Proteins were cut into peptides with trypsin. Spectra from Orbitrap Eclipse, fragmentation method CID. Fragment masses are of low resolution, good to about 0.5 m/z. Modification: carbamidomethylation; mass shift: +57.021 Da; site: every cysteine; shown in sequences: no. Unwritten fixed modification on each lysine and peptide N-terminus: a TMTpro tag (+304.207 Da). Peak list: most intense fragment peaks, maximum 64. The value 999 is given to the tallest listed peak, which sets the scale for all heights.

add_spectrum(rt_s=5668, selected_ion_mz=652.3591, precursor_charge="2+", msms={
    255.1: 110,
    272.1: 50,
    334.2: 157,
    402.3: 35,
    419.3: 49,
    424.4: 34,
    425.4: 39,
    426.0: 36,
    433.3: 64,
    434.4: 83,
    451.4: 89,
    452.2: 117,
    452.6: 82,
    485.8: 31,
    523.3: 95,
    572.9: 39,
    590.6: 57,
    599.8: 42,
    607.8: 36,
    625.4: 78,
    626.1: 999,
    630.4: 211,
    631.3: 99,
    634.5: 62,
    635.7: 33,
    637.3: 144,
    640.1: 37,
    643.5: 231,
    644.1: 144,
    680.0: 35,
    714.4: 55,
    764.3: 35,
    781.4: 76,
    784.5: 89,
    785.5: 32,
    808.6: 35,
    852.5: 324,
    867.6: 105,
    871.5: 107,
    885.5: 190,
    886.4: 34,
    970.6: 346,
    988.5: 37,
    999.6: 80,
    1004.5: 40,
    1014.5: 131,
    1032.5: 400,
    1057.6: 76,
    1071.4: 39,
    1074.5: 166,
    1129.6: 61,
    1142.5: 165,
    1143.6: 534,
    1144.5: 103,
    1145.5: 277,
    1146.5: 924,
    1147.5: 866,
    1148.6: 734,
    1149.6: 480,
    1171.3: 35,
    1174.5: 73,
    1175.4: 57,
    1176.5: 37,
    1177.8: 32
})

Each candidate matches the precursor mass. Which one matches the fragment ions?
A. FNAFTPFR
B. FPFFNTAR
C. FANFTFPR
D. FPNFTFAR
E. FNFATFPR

C, peptide FANFTFPR. Matched ions (b and y): 8 for A, 4 for B, 12 for C, 3 for D and 8 for E.

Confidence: 99%
Interpreted peaks: 272.1 = y2; 419.3 = y3; 334.2 = y5(2+); 781.4 = y6; 852.5 = y7; 452.2 = b1; 523.3 = b2; 637.3 = b3; 784.5 = b4; 885.5 = b5; 1032.5 = b6; 1129.6 = b7; 255.1 = y2-NH3; 764.3 = y6-NH3; 1014.5 = b6-H2O; 1004.5 = a6; 643.5 = prec-H2O(2+); 785.5 = b4 M+1; 886.4 = b5 M+1